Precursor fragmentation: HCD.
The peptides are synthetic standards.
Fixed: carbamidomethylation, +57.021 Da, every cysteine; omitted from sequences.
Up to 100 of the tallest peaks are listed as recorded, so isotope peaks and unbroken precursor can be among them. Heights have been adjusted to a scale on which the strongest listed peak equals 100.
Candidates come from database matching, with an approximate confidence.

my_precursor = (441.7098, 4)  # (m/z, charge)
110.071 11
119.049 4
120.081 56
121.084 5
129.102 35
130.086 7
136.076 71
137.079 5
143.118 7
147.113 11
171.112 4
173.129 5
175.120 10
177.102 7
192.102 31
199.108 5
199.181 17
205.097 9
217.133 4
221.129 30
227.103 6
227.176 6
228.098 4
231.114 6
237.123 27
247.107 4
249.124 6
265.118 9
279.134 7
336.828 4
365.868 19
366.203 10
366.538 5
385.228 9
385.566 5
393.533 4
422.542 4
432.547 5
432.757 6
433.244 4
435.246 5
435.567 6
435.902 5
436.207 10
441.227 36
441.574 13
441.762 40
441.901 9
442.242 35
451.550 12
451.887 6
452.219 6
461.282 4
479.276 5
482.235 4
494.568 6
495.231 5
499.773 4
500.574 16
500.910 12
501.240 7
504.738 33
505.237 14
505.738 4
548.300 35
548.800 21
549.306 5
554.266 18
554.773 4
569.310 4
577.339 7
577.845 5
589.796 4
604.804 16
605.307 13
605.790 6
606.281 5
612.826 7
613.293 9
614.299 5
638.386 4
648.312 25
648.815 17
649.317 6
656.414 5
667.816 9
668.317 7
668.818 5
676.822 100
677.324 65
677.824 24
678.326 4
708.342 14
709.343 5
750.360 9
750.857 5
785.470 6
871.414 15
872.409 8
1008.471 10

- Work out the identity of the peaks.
  175.120 [y1], 461.282 [y4], 708.342 [y6], 871.414 [y7], 436.207 [y7(2+)], 1008.471 [y8], 504.738 [y8(2+)], 336.828 [y8(3+)], 554.266 [y9(2+)], 604.804 [y10(2+)], 648.312 [y11(2+)], 432.547 [y11(3+)], 676.822 [y12(2+)], 451.550 [y12(3+)], 750.360 [y13(2+)], 500.574 [y13(3+)], 265.118 [b2], 667.816 [y12-H2O(2+)], 247.107 [b2-H2O], 237.123 [a2], 177.102 [FG-CO internal], 205.097 [FG internal], 221.129 [TF-CO internal], 231.114 [TF-H2O internal], 249.124 [TF internal], 110.071 [imm H], 120.081 [imm F], 136.076 [imm Y], 121.084 [imm F isotope], 137.079 [imm Y isotope], 451.887 [y12(3+) isotope], 452.219 [y12(3+) 2nd isotope], 500.910 [y13(3+) isotope], 501.240 [y13(3+) 2nd isotope], 505.237 [y8(2+) isotope], 505.738 [y8(2+) 2nd isotope], 605.307 [y10(2+) isotope], 648.815 [y11(2+) isotope], 649.317 [y11(2+) 2nd isotope], 668.317 [y12-H2O(2+) isotope], 668.818 [y12-H2O(2+) 2nd isotope], 677.324 [y12(2+) isotope], 677.824 [y12(2+) 2nd isotope], 678.326 [y12(2+) 3rd isotope], 709.343 [y6 isotope], 750.857 [y13(2+) isotope]

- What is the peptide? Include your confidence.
  YTFGSTVHYSCTGKR 0.99

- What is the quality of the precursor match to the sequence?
  The theoretical m/z is 441.7097, which gives an error of +0.2 ppm.

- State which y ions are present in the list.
  y1, y4, y6, y7, y8, y9, y10, y11, y12 and y13.

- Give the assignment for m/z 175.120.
  At m/z 175.120 the ion is y1, which denotes the last residue (R), charge 1+.

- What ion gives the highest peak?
  The peak at m/z 676.822 is assigned to y12(2+), which represents the last 12 residues (GSTVHYSCTGKR), charge 2+.